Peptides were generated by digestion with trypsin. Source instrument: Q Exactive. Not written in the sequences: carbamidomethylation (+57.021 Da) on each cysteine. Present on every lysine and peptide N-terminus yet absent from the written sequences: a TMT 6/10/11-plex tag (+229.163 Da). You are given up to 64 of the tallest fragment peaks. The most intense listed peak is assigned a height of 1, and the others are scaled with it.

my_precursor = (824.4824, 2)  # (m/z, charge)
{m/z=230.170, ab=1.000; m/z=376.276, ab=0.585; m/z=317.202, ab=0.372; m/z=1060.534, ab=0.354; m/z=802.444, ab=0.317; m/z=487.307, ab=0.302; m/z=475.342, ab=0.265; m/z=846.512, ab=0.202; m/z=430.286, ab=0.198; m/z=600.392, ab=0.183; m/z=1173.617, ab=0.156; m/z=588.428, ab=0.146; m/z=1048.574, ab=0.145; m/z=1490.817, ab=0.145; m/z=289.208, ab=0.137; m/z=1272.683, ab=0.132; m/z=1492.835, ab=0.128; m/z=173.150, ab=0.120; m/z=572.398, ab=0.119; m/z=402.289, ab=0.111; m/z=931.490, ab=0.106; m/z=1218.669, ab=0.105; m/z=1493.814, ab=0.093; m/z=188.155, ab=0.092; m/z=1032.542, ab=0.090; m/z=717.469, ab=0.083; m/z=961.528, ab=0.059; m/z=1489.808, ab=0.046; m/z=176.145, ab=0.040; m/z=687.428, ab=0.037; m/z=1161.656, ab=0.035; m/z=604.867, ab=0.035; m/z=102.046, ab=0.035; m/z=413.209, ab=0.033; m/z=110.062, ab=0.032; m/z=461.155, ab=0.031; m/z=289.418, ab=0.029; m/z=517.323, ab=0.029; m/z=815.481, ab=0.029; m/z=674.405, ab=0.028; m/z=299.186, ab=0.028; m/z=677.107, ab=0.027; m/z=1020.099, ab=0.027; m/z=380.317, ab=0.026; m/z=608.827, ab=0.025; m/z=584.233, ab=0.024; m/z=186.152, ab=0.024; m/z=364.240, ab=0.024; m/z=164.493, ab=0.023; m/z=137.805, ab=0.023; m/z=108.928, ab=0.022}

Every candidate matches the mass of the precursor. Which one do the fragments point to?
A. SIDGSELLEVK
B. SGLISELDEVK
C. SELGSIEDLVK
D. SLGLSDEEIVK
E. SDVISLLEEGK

The answer is SLGLSDEEIVK, option D.

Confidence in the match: 99%
Assigned peaks: 376.276: y1; 475.342: y2; 588.428: y3; 717.469: y4; 846.512: y5; 961.528: y6; 1048.574: y7; 1161.656: y8; 1218.669: y9; 317.202: b1; 430.286: b2; 487.307: b3; 600.392: b4; 687.428: b5; 802.444: b6; 931.490: b7; 1060.534: b8; 1173.617: b9; 1272.683: b10; 289.208: a1; 402.289: a2; 572.398: a4; 1032.542: a8; 815.481: precursor-H2O(2+); 230.170: whole tag